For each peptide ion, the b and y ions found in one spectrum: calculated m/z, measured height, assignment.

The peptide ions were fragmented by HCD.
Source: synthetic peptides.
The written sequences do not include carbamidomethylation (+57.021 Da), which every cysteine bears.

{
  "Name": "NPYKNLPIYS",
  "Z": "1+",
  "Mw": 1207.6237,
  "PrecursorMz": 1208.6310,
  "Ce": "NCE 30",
  "ms2": [[212.103,120,"b2"],[269.113,30,"y2"],[375.166,460,"b3"],[479.250,170,"y4"],[503.261,260,"b4"],[592.334,100,"y5"],[617.304,500,"b5"],[730.388,999,"b6"],[827.441,60,"b7"],[834.472,160,"y7"],[940.525,90,"b8"],[997.535,40,"y8"],[1094.588,60,"y9"],[1103.588,110,"b9"]]
}

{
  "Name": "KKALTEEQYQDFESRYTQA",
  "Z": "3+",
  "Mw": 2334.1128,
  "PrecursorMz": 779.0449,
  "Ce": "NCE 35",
  "ms2": [[129.102,829,"b2++"],[218.114,250,"y2"],[257.197,400,"b2"],[319.161,130,"y3"],[328.234,210,"b3"],[336.208,30,"b6++"],[400.729,200,"b7++"],[441.318,410,"b4"],[464.759,340,"b8++"],[482.225,20,"y4"],[542.366,250,"b5"],[546.290,170,"b9++"],[610.320,90,"b10++"],[638.326,190,"y5"],[667.833,190,"b11++"],[671.409,320,"b6"],[725.358,999,"y6"],[741.367,30,"b12++"],[800.451,430,"b7"],[854.400,769,"y7"],[927.455,80,"b15++"],[928.510,549,"b8"],[1001.469,769,"y8"],[1008.987,60,"b16++"],[1059.510,70,"b17++"],[1091.573,190,"b9"],[1116.496,999,"y9"],[1219.632,30,"b10"],[1244.554,310,"y10"],[1334.659,30,"b11"],[1407.618,70,"y11"]]
}

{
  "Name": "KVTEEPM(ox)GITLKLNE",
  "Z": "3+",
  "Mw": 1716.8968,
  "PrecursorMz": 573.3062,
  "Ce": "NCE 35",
  "ms2": [[148.060,440,"y1"],[228.171,80,"b2"],[262.103,110,"y2"],[294.155,20,"b5++"],[329.218,70,"b3"],[342.682,160,"b6++"],[359.211,40,"y6++"],[375.187,80,"y3"],[416.199,130,"b7++"],[444.710,60,"b8++"],[458.261,130,"b4"],[503.282,350,"y4"],[551.776,30,"b10++"],[566.308,140,"y10++"],[587.304,999,"b5"],[616.366,210,"y5"],[630.829,70,"y11++"],[684.356,80,"b6"],[717.414,639,"y6"],[830.498,30,"y7"],[831.392,110,"b7"],[887.520,140,"y8"],[888.413,290,"b8"],[1001.497,30,"b9"],[1034.555,30,"y9"]]
}